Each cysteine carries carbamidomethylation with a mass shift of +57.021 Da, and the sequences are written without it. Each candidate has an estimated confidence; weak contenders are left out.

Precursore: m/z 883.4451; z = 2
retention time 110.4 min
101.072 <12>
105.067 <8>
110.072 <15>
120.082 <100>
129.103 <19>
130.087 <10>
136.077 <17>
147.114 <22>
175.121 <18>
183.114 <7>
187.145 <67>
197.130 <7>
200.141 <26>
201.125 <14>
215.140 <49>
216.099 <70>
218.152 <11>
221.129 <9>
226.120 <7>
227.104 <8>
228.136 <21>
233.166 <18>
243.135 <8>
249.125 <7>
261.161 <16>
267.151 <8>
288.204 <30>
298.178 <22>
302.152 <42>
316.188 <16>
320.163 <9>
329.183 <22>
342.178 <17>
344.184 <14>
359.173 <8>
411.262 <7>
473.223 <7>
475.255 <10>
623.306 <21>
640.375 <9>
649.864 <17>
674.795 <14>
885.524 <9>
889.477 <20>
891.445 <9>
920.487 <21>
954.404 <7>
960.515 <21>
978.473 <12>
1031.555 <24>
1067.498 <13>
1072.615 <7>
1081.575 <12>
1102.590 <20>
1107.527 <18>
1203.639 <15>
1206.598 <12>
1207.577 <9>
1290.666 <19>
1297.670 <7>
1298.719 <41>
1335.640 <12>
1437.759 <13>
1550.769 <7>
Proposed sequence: NINMLIIDSEPYSEK
Assignment confidence: good
Could also be: -
Formula: C77H124N18O27S
Mass error: +8.6 ppm
Intensity explained: 15%
Protein match: Sulfite reductase [NADPH] subunit beta (ECM17, A0A1D8PHL8)
Residues: 500-514
Taxon: Candida albicans
Order not fixed by the main ion series: N1-I2, D8-E10, P11-E14
Ion assignments:
  129.10 y1-H2O
  130.09 y1-NH3
  136.08 imm Y
  147.11 y1
  200.14 a2
  228.14 b2
  342.18 b3
  473.22 b4
  623.31 y5
  954.40 y8
  1067.50 y9

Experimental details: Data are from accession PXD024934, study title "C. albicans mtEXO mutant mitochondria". Species: Candida albicans. Sample details: material: isolated mitochondria; extract: FASP trypsin digest. The proteins had been digested by trypsin. These are HCD spectra acquired on LTQ Orbitrap Elite.